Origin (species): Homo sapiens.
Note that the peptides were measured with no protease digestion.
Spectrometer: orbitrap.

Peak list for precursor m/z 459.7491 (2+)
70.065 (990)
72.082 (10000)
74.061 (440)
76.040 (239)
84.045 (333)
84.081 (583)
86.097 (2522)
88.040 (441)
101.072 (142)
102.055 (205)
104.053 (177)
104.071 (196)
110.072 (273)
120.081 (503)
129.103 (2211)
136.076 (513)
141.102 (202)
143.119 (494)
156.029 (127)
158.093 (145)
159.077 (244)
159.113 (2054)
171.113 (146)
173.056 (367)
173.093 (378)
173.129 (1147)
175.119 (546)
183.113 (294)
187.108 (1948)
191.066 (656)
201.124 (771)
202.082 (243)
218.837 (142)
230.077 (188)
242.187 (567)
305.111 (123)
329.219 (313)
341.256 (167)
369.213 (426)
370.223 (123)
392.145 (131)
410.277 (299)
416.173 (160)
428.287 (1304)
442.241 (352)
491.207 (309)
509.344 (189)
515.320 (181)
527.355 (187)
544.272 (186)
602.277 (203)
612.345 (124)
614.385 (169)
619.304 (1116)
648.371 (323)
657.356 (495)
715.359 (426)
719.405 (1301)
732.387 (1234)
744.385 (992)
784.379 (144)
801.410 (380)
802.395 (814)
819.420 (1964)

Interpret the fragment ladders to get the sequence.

The precursor is at m/z 459.7491, its charge is 2+, and its neutral mass is 917.484 Da.

The y series goes from the C-terminus, and its starting value is water plus a proton (19.018):
y1 76.040: +57.022 = G
y2 191.066: +115.026 = D
y3 305.111: +114.045 = N
y4 392.145: +87.034 = S
y5 491.207: +99.062 = V
y6 619.304: +128.097 = K
y7 732.387: +113.083 = L/I
y8 819.420: +87.033 = S
From the final y ion to the whole peptide (MH+): 99.07 = V

From a start of one proton (1.007), the b ions read from the N-terminal end:
b2 187.108: +186.101 = a gap (could be S + V, in either order)
b4 428.287: +241.179 = a gap (could be K + L/I, in either order)
b5 527.355: +99.068 = V
b6 614.385: +87.030 = S
From the final b ion to the whole peptide (MH+ minus water): 286.10 = an unassigned stretch

Peptide: VSLKVSNDG | calculated mass: 917.482 Da. The mass differences alone cannot distinguish L from I.

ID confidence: 0.99
Identified fragments:
  72.082 immonium V
  76.040 y1
  84.081 immonium K-NH3
  86.097 immonium L/I
  88.040 immonium D
  159.113 a2
  173.056 y2-H2O
  173.129 SL-CO internal
  183.113 SL-H2O internal
  187.108 b2
  191.066 y2
  201.124 SL internal
  202.082 SN internal
  230.077 ND internal
  242.187 LK internal
  305.111 y3
  329.219 SLK internal
  341.256 LKV internal
  392.145 y4
  410.277 b4-H2O
  428.287 b4
  491.207 y5
  509.344 b5-H2O
  527.355 b5
  602.277 y6-NH3
  614.385 b6
  619.304 y6
  715.359 y7-NH3
  732.387 y7
  801.410 y8-H2O
  802.395 y8-NH3
  819.420 y8